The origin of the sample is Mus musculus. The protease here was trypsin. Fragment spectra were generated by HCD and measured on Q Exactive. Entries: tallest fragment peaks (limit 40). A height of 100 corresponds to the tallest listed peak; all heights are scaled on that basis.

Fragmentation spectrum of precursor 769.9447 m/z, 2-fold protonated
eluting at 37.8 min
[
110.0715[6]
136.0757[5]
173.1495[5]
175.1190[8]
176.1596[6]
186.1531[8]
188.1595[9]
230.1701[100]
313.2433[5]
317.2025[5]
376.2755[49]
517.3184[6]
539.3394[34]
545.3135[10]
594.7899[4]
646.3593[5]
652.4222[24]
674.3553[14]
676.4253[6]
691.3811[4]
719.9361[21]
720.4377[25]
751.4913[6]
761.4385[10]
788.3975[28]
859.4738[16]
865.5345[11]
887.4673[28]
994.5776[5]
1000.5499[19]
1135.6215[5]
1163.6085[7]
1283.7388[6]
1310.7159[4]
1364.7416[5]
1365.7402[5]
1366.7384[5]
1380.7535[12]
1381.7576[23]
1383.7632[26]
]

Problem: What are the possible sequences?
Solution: {"(tmt)-SK(succ)ENVLYK(tmt)": "90%"}

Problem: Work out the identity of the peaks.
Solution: 376.2755 y1+, 539.3394 y2+, 652.4222 y3+, 751.4913 y4+, 865.5345 y5+, 994.5776 y6+, 317.2025 b1+, 545.3135 b2+, 674.3553 b3+, 788.3975 b4+, 887.4673 b5+, 1000.5499 b6+, 1163.6085 b7+, 517.3184 a2+, 646.3593 a3+, 859.4738 a5+, 1135.6215 a7+, 761.4385 p-NH3++, 136.0757 immonium Y, 230.1701 intact tag